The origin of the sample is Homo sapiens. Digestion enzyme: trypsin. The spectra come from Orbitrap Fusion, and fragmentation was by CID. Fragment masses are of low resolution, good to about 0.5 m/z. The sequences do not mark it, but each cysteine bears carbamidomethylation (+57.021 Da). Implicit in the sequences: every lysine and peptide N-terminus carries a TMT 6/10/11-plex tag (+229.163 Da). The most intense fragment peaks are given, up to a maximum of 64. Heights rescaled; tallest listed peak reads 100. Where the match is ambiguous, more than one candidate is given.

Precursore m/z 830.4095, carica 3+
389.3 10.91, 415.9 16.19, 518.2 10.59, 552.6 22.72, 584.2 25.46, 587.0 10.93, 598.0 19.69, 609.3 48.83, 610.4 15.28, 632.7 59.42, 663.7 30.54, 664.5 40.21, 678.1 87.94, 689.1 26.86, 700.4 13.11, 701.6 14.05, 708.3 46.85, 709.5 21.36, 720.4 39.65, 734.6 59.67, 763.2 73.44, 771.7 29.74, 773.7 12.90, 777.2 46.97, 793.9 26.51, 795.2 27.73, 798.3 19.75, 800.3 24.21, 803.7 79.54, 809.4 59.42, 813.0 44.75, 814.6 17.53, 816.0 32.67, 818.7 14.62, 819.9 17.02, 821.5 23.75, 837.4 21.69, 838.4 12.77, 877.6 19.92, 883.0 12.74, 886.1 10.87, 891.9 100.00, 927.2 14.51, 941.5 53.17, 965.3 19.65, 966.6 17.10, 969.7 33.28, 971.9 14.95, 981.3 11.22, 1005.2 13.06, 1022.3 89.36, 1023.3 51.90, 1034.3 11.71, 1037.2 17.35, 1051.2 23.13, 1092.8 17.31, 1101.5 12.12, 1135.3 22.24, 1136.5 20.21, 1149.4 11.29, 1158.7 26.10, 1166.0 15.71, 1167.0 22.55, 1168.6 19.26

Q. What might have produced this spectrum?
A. RVSEEFGCCLGQEVGYTIR (confidence 99%)

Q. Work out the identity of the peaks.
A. 891.9 (b13²⁺); 1022.3 (y9); 678.1 (b9²⁺); 763.2 (b11²⁺); 734.6 (b10²⁺); 1023.3 (y9 M+1); 609.3 (y5); 708.3 (y6); 969.7 (b15²⁺); 1051.2 (b16²⁺); 837.4 (y7); 709.5 (y6 M+1); 598.0 (b8²⁺); 965.3 (y8); 415.9 (b5²⁺); 610.4 (y5 M+1); 838.4 (y7 M+1); 1101.5 (b17²⁺); 389.3 (y3)

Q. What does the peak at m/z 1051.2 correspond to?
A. m/z 1051.2 corresponds to b16²⁺, i.e. the first 16 residues (RVSEEFGCCLGQEVGY), charge 2+.